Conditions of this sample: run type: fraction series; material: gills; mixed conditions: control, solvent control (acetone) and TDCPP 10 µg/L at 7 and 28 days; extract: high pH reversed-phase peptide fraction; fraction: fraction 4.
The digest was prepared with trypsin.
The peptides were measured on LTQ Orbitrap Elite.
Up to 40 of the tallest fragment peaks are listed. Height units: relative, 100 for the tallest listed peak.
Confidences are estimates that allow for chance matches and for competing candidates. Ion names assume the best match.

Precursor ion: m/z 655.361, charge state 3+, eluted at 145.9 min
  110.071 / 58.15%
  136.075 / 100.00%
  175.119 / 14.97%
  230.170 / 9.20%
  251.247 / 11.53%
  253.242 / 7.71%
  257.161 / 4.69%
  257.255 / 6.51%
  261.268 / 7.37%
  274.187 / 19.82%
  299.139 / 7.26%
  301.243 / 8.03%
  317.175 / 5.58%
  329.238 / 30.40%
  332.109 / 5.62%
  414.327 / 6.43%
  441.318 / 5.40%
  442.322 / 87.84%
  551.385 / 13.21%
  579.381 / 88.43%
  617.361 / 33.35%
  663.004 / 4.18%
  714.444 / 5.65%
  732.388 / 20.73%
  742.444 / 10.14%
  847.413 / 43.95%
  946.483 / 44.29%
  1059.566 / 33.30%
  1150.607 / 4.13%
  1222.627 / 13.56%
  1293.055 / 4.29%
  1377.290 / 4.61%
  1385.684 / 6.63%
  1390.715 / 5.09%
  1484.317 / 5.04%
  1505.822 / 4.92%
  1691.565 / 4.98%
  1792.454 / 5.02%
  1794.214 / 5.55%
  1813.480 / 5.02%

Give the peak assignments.
175.12 (y1); 274.19 (y2); 617.36 (y5); 732.39 (y6); 847.41 (y7); 946.48 (y8); 1059.57 (y9); 1222.63 (y10); 1385.68 (y11); 329.24 (b1); 442.32 (b2); 579.38 (b3); 742.44 (b4); 257.16 (y2-NH3); 301.24 (a1); 414.33 (a2); 551.39 (a3); 714.44 (a4); 332.11 (int(DDT)); 110.07 (imm(H)); 136.08 (imm(Y)); 230.17 (cleaved tag)

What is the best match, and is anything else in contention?
[+229.1629]-VIHYYLVDDTLEVR
Reliability: 99%

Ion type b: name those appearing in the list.
b1, b2, b3 and b4.

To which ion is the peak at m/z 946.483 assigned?
Ion y8 is the peak at m/z 946.483: the last 8 residues (VDDTLEVR), charge 1+.